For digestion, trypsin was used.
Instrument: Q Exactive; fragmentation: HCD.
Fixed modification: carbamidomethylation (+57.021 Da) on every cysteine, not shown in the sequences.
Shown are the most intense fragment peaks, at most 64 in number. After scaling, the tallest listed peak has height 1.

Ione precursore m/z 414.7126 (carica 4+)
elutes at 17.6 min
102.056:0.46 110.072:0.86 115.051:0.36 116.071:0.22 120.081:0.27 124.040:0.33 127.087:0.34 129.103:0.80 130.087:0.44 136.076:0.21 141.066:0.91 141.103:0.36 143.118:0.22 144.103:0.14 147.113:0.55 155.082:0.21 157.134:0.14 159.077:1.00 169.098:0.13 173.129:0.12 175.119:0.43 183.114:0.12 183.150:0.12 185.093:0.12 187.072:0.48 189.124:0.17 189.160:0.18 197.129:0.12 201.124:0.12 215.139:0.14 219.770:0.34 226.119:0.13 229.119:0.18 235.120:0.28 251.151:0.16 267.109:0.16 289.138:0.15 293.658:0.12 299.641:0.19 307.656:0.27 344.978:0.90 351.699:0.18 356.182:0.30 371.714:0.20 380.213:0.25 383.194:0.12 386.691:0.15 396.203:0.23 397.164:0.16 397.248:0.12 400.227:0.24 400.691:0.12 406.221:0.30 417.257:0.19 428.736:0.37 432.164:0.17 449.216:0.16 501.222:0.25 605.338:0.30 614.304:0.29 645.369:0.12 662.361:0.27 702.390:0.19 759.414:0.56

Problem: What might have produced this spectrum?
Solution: GEPHHELPPGSTK[GG]R (prob. 99%)

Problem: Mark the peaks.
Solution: a2 (159.077); Imm-H (110.072); y6 (759.414); b2 (187.072); Imm-E (102.056); y1 (175.119); y7^2 (428.736); y4 (605.338); PHHEL internal (614.304); y5 (662.361); y6^2 (380.213); EPHH internal (501.222); y2 (417.257); b8^2 (449.216); b7^2 (400.691)

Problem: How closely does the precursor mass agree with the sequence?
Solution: Computed m/z 414.7117, giving +2.2 ppm error.

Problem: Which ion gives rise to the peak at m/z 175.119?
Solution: Assignment for m/z 175.119: y1, i.e. the last residue (R), charge 1+.

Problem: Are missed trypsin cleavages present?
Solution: No.

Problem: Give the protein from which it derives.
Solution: Cellular tumor antigen p53 (TP53, P04637), residues 293 to 306.